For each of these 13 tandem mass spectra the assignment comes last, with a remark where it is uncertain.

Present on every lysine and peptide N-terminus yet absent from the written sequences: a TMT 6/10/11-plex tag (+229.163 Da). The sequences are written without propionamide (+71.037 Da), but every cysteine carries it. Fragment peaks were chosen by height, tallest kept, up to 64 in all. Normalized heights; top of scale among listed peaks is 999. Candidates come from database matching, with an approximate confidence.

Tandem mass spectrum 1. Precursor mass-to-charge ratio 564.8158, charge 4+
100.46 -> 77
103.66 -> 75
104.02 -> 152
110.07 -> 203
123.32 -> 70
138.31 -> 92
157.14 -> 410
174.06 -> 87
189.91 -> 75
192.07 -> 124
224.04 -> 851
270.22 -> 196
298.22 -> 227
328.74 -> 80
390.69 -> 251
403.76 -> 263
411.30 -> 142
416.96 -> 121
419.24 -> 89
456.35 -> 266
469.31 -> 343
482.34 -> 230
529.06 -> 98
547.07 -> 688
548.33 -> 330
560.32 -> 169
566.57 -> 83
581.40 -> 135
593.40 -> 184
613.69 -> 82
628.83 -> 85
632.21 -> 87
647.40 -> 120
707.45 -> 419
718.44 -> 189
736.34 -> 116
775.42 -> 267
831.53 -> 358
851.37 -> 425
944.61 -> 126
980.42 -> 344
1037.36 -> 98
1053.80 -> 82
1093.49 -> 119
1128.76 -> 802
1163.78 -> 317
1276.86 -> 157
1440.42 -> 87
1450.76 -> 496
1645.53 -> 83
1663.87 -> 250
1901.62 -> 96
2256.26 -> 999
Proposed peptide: LIHNVKIEDDSDMIR (prob. 99%)
Molecular formula: C92[13C]8H168N24[15N]2O30S
Bonds covered: 9 of 14
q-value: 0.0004
Protein: Syntaxin-binding protein 3 (Stxbp3, Q60770)
Matched peaks: y3 (419.24), y6 (736.34), y7 (851.37), y8 (980.42), y9 (1093.49), y10 (1450.76), y11++ (775.42), y12 (1663.87), b2 (456.35), b3 (593.40), b4 (707.45), b5++ (403.76), b6 (1163.78), b7 (1276.86), b8+++ (469.31), parent-H2O++++ (560.32), parent (2256.26), H immonium (110.07)

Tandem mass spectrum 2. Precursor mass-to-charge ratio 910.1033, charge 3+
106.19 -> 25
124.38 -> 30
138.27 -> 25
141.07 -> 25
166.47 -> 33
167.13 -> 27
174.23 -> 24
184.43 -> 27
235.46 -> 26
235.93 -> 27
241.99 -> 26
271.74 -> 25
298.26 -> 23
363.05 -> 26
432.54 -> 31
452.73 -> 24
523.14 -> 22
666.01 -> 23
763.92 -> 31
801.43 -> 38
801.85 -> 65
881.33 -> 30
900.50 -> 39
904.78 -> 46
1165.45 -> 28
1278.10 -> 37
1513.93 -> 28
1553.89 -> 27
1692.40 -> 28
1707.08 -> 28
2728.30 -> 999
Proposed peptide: LEQSNVPEGPGSGTGDESSGPRGER (prob. 60%)
Matched peaks: y17++ (801.85), b5 (801.43), b6 (900.50), parent (2728.30)

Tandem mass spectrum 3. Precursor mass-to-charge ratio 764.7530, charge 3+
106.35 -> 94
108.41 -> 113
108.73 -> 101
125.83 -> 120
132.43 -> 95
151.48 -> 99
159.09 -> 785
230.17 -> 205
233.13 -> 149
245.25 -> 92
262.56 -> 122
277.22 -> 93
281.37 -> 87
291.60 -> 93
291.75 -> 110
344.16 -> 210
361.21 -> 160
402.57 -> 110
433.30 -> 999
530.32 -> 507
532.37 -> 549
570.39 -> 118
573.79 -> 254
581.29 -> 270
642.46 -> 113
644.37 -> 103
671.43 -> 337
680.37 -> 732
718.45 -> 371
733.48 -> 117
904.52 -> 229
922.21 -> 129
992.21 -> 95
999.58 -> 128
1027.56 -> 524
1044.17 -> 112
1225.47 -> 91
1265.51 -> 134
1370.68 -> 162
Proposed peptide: LLNTPDGSPYTWWVGK (prob. 90%)
Molecular formula: C103[13C]8H164N22[15N]2O28
Bonds covered: 7 of 15
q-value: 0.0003
Protein: Contactin-associated protein-like 2 (Cntnap2, Q9CPW0)
Matched peaks: y2 (433.30), y3 (532.37), y4 (718.45), y5 (904.52), b3 (570.39), b4 (671.43), b8 (1027.56), W immonium (159.09), intact tag (230.17)

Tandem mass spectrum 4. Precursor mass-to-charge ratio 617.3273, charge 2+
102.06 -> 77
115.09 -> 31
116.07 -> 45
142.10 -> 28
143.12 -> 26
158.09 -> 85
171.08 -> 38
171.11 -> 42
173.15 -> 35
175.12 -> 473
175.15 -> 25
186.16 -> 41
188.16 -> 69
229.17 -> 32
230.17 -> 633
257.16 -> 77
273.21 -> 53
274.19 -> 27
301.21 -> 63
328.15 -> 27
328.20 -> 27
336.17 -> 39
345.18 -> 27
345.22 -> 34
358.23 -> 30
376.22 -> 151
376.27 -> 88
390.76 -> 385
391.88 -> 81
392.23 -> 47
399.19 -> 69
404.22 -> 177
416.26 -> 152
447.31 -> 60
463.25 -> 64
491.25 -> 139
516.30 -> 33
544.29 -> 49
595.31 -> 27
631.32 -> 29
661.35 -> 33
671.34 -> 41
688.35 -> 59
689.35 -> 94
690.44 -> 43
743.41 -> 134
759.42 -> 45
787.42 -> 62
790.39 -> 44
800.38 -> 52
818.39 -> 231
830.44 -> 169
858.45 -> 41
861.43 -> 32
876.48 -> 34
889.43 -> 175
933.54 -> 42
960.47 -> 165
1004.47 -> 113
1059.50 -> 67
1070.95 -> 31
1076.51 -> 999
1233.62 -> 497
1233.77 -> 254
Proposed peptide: CSPTEAAVR (prob. 99%)
Molecular formula: C48[13C]4H89N14[15N]O17S
Bonds covered: 7 of 8
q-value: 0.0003
Protein: Hyaluronan and proteoglycan link protein 1 (Hapln1, Q9QUP5)
Matched peaks: y1 (175.12), y2 (274.19), y3 (345.22), y4 (416.26), y7 (743.41), y8 (830.44), b1 (404.22), b2 (491.25), b4 (689.35), b5 (818.39), b6 (889.43), b7 (960.47), y1-NH3 (158.09), y2-NH3 (257.16), y3-NH3 (328.20), b4-H2O (671.34), b5-H2O (800.38), a1 (376.22), a2 (463.25), a4 (661.35), internal-PTE (328.15), internal-PTEA (399.19), E immonium (102.06), intact tag (230.17)

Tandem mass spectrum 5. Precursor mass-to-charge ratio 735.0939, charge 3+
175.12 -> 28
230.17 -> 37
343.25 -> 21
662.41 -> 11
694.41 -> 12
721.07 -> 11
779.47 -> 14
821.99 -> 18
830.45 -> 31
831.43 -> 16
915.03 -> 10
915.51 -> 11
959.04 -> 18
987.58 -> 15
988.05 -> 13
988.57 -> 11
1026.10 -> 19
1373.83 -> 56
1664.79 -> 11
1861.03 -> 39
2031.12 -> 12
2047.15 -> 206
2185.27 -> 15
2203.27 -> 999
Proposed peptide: ICEAVSLKPTAWSLR (prob. 90%)
Molecular formula: C94[13C]8H169N23[15N]2O26S
Bonds covered: 7 of 14
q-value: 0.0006
Protein: Protein kinase C epsilon type (Prkce, P16054)
Matched peaks: y1 (175.12), y7 (830.45), y10++ (694.41), y12++ (779.47), y14 (1861.03), b1 (343.25), b8 (1373.83), b11++ (821.99), b12++ (915.03), parent (2203.27), intact tag (230.17)

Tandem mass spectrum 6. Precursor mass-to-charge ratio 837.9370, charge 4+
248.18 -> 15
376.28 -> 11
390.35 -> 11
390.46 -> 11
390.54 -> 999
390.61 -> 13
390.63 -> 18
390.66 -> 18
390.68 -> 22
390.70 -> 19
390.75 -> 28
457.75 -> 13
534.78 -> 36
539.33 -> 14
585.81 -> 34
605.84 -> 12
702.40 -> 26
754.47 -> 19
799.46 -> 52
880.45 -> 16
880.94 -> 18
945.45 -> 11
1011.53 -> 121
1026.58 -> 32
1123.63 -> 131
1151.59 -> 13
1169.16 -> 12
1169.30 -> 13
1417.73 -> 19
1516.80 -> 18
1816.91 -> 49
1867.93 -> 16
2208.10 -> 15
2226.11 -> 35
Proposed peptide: VSGDYGHPVYIVQDGPPQSPPNIYYK (prob. 90%)
Molecular formula: C150[13C]8H232N34[15N]2O44
Bonds covered: 11 of 25
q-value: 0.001
Protein: Ephrin-B3 (Efnb3, O35393)
Matched peaks: y1 (376.28), y2 (539.33), y3 (702.40), y6 (1026.58), y7 (1123.63), y8++ (605.84), b7 (945.45), b11 (1417.73), b12 (1516.80), b14++ (880.45), b15 (1816.91), b19 (2226.11), b19-H2O (2208.10)

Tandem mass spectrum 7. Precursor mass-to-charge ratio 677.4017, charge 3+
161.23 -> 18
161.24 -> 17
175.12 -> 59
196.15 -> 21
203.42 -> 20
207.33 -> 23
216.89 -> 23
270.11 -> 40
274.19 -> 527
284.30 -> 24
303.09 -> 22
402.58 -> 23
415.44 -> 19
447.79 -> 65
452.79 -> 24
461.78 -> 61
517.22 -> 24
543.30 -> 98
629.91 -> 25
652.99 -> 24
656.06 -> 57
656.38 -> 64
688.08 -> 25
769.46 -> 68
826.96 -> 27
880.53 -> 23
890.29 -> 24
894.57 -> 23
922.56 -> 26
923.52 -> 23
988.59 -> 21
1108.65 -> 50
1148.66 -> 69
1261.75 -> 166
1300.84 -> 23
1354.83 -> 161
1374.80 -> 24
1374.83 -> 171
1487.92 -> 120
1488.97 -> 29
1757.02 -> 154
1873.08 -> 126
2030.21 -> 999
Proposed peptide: KMGFPEIILPGDVR (prob. 99%)
Molecular formula: C88[13C]8H158N20[15N]2O23S
Bonds covered: 7 of 13
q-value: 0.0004
Protein: Dedicator of cytokinesis protein 5 (Dock5, B2RY04)
Matched peaks: y1 (175.12), y2 (274.19), y5 (543.30), y6 (656.38), y7 (769.46), y10 (1108.65), b4 (922.56), b4++ (461.78), b6 (1148.66), b7 (1261.75), b8 (1374.83), b9 (1487.92), b12 (1757.02), a4 (894.57), parent (2030.21), internal-PGD (270.11)

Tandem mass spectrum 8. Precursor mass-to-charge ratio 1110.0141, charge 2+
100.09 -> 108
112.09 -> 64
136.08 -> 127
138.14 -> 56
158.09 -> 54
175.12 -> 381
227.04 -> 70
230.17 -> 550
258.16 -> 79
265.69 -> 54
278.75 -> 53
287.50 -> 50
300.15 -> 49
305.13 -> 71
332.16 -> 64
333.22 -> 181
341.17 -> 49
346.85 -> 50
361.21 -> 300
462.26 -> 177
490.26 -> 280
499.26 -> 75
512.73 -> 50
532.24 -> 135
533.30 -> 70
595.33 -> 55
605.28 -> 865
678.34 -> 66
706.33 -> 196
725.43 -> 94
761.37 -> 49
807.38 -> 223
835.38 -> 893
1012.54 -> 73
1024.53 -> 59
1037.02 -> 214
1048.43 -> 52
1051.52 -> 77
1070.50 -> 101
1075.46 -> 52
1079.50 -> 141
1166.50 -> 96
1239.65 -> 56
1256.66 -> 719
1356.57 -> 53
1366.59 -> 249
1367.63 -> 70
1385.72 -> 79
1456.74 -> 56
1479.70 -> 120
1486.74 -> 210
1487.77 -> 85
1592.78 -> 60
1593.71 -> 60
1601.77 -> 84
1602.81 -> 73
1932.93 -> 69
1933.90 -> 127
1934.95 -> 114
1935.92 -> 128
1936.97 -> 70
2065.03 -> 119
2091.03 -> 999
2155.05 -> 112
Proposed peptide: MEDTEPFSAELLSAM[+15.9949]M[+15.9949]R (prob. 99%)
Molecular formula: C90[13C]4H152N21[15N]O33S3
Bonds covered: 9 of 16
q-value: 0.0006
Protein: Guanine nucleotide-binding protein G(o) subunit alpha (Gnao1, P18872)
Matched peaks: y1 (175.12), b1 (361.21), b2 (490.26), b3 (605.28), b4 (706.33), b5 (835.38), b7 (1079.50), b11 (1479.70), b12 (1592.78), y1-NH3 (158.09), y2-CH4SO (258.16), y2-NH3 (305.13), y12-NH3 (1367.63), a1 (333.22), a2 (462.26), a4 (678.34), a5 (807.38), R-NH3 immonium (112.09), intact tag (230.17)

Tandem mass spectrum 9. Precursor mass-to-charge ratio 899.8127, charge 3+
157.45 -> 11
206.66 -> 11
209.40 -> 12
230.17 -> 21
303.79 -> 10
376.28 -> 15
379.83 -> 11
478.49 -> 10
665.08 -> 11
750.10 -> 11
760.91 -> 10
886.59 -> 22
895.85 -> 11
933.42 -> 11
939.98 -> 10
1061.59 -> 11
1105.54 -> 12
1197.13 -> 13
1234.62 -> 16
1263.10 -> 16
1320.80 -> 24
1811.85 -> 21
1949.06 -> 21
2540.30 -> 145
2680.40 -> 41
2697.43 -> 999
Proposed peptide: NYNQPSEVTDRYDLGQVIK (prob. 60%)
Matched peaks: y6 (886.59), y9 (1320.80), y15 (1949.06), b13 (1811.85), parent (2697.43), intact tag (230.17)

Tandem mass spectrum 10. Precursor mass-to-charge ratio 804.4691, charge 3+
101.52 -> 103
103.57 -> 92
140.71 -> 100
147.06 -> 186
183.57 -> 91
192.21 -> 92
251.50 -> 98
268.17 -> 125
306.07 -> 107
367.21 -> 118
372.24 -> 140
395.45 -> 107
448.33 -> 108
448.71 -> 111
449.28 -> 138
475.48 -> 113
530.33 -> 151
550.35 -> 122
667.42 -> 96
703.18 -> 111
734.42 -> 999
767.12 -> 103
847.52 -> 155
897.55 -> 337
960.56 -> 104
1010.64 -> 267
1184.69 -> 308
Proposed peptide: LGNAGIAALCPGLLLPSCK (prob. 60%)
Matched peaks: y4 (734.42), y6 (960.56), b8 (897.55)

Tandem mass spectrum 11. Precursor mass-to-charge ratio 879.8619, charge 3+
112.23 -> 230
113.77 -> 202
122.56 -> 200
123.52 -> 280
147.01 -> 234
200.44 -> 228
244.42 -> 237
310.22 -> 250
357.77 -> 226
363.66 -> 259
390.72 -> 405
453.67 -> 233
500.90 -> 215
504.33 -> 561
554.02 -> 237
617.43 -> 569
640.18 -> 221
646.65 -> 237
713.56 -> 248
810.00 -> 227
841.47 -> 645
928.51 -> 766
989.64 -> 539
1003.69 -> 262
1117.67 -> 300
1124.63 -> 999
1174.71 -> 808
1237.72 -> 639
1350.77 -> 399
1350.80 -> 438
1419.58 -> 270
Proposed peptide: NAQVAQSPVLLLGGAASTLLQK (prob. 90%)
Molecular formula: C112[13C]8H207N29[15N]2O34
Bonds covered: 9 of 21
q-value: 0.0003
Protein: 2-hydroxyacyl-CoA lyase 2 (Ilvbl, Q8BU33)
Matched peaks: y2 (504.33), y3 (617.43), y9 (1117.67), y10 (1174.71), b6 (841.47), b7 (928.51), b9 (1124.63), b10 (1237.72), b11 (1350.80)

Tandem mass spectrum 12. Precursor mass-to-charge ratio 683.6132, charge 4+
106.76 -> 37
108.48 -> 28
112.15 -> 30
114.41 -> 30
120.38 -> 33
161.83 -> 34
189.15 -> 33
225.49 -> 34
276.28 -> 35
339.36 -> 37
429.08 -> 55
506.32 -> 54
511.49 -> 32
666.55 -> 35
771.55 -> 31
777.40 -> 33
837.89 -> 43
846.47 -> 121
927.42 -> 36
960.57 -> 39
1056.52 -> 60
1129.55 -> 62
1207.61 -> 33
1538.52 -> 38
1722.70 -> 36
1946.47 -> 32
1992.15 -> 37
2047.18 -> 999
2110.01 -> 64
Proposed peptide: LYPWGIVEVENPGHCDFVK (prob. 60%)
Matched peaks: b2 (506.32), b5 (846.47), b16 (2110.01), y16-NH3++ (1056.52)

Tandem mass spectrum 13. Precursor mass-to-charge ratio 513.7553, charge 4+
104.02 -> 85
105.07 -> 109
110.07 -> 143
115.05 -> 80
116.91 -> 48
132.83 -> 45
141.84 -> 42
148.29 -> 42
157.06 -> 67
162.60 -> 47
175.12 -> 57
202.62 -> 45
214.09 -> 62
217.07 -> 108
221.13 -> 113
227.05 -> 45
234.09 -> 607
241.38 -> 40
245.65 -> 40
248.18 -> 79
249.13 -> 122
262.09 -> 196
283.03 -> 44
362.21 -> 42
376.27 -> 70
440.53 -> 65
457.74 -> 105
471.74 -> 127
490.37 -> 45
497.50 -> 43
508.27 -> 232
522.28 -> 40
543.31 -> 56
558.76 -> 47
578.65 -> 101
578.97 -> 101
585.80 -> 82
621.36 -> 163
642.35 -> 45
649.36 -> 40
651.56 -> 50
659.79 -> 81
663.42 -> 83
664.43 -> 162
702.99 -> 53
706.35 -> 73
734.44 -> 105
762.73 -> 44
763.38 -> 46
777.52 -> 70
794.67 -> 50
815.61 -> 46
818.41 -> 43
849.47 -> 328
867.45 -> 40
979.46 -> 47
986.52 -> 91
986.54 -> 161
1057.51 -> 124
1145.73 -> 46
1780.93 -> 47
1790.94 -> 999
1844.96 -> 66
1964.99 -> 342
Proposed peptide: SCGSSCAVHDLIFWR (prob. 99%)
Molecular formula: C87[13C]4H139N24[15N]O25S2
Bonds covered: 7 of 14
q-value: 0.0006
Protein: Isoform 3 of Reticulon-3 (Rtn3, Q9ES97-3)
Matched peaks: y1 (175.12), y3 (508.27), y4 (621.36), y5 (734.44), y6 (849.47), y7 (986.52), y8++ (543.31), b10++ (659.79), H immonium (110.07)

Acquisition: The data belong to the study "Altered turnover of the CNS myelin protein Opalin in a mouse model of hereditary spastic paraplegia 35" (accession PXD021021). The biological source of the sample is Mus musculus. Protein cleavage by trypsin. Spectra from LTQ Orbitrap Velos. Multiply charged fragments may be listed at their singly charged m/z, since the data were charge-deconvoluted.